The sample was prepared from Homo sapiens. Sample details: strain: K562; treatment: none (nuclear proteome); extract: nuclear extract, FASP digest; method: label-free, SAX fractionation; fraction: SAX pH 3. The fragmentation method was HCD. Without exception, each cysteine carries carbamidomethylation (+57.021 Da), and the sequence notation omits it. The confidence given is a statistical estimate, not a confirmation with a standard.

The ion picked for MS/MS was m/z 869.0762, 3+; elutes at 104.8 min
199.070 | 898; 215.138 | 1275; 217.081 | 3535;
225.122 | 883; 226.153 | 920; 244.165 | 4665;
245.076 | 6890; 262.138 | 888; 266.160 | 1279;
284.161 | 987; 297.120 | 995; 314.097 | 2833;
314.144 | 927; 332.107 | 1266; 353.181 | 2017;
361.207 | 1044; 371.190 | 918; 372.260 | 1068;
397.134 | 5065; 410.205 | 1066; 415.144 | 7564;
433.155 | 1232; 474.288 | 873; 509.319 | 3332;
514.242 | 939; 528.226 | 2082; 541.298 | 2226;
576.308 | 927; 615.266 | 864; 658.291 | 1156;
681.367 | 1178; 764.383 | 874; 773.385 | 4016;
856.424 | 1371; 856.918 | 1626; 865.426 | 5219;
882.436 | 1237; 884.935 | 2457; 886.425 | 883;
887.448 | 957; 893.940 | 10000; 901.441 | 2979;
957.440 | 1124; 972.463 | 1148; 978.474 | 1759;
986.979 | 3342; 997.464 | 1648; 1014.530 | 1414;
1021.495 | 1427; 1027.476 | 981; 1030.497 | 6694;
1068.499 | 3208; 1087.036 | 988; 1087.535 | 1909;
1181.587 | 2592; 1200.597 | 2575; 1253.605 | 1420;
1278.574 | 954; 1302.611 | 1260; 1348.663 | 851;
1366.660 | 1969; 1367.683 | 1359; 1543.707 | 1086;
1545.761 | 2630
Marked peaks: y2 at 244.165; y3 at 372.260; y4 at 509.319; y6 at 681.367; y8 at 901.441; y9 at 1014.530; y11 at 1200.597; y14 at 1545.761; y14^2+ at 773.385; y16^2+ at 865.426; y17^2+ at 893.940; y18^2+ at 986.979; y19^2+ at 1030.497; y20^2+ at 1087.036; b2 at 245.076; b3 at 332.107; b4 at 433.155; y2-H2O at 226.153; y14-H2O^2+ at 764.383; y16-H2O^2+ at 856.424; y16-NH3^2+ at 856.918; y17-H2O^2+ at 884.935; y18-NH3^2+ at 978.474; y19-H2O^2+ at 1021.495; b3-H2O at 314.097; b4-H2O at 415.144; b5-H2O at 528.226; b6-H2O at 615.266; a2 at 217.081; internal TI at 215.138; internal HK at 266.160; y20^2+ 13C at 1087.535
Sequence: DESTISWGPSPTFGELGYGDHKPK
Chance of being right: 99%
Modified residues: none; Monoisotopic mass: 2604.2132 Da; Precursor mass error: -2.5 ppm; Explained intensity: 67%; Taxon: Homo sapiens; Observed mass: 2604.207 Da; Stretches of unproven order: D1-E2, P9-S10, P11-F13, G14-E15, G17-Y18, G19-D20, P23-K24